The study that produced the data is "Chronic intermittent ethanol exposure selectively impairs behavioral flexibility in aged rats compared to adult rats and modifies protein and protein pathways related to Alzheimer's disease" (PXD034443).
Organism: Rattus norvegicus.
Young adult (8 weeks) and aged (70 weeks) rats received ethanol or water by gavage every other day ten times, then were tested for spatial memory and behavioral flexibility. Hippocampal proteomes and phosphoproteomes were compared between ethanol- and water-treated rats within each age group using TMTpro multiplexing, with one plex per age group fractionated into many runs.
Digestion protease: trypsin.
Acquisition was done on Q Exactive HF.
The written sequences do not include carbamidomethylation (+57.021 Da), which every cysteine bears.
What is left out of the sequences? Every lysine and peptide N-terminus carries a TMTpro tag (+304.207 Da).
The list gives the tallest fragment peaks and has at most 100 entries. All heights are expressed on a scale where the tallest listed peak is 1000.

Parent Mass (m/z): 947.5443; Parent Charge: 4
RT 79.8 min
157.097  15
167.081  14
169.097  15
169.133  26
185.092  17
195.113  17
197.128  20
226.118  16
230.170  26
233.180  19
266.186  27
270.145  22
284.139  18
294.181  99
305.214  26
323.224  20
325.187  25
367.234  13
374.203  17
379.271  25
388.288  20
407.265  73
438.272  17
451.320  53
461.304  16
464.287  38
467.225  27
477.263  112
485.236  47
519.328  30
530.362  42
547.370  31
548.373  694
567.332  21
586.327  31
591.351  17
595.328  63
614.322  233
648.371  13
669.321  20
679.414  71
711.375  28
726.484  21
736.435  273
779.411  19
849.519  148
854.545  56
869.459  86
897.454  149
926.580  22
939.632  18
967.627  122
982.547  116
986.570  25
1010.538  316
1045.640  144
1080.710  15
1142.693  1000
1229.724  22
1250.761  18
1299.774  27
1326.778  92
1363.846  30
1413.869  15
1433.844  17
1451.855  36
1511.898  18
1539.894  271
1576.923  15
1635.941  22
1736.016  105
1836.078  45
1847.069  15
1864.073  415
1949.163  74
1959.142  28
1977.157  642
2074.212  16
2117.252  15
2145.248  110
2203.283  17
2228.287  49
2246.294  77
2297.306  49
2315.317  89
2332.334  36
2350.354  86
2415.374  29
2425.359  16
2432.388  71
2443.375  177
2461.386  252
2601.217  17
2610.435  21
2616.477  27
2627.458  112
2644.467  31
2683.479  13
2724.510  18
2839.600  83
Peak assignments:
ion	m/z
y(1)	451.320
y(2)	548.373
y(3)	679.414
y(4)	736.435
y(5)	849.519
y(7)	1045.640
y(8)	1142.693
y(9)	1229.724
y(10)	1326.778
b(2)	477.263
b(3)	614.322
b(4)	711.375
b(5)	897.454
b(6)	1010.538
b(8)	1539.894
b(10)	1736.016
b(11)	1864.073
b(12)	1977.157
b(13)	2074.212
b(14)	2145.248
b(15)	2246.294
b(17)	2461.386
y(2)-H2O	530.362
b(12)-H2O	1959.142
b(15)-H2O	2228.287
b(16)-H2O	2315.317
b(17)-H2O	2443.375
b(19)-H2O	2627.458
b(20)-H2O	2724.510
a(3)	586.327
a(5)	869.459
a(6)	982.547
a(8)	1511.898
a(11)	1836.078
a(12)	1949.163
a(14)	2117.252
int PS-CO	157.097
int PS-H2O	167.081
int PA	169.097
int PV-CO	169.133
int PS	185.092
int PP	195.113
int PV	197.128
int QP	226.118
int PAT	270.145
int PW	284.139
int PPV	294.181
int PVQ	325.187
int PVLG	367.234
int PPVL	407.265
int PVQI	438.272
int PPVLG	464.287
int PATSQ	485.236
int PSPPVL	591.351
int PPVLGM	595.328
int PKPV	726.484
int PKPVQ	854.545
int PWIPK	926.580
int PKPVQI	967.627
intact tag	305.214
Possible sequences: {"GDHPWIPKPVQIPATSQPSPPVLGMPK": "high"}
Mods: only the fixed ones; Chemical formula: C157[13C]21H283N37[15N]6O44S; Backbone bonds with an ion: 21 of 26; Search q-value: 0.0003; From protein: Microtubule-associated protein 6 (Map6, Q63560); Taxon: Rattus norvegicus